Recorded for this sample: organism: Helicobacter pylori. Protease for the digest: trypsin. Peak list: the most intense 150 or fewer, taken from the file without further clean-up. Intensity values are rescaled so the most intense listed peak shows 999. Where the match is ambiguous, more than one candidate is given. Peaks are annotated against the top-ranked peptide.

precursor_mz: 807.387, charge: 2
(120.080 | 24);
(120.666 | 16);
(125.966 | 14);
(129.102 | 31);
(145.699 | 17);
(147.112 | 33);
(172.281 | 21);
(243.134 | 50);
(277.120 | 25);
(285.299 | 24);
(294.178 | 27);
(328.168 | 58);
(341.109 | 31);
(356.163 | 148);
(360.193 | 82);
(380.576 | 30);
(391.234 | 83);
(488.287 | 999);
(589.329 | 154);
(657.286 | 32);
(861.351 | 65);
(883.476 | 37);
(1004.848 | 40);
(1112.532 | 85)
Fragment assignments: y4+ 488.287; y5+ 589.329; y9+ 1112.532; y3+ 391.234; y6-NH3++ 360.193; b7-NH3+ 861.351; int IE 243.134; y7+ 883.476; y1+ 147.112; y1-H2O+ 129.102; y2+ 294.178; imm. F 120.080
Possible peptides:
1) C[Carbamidomethyl]VIEDNFFTPPFK: 99%
Bonds covered: 7 of 12
Residues the ladder does not order: C1-E4, D5-N6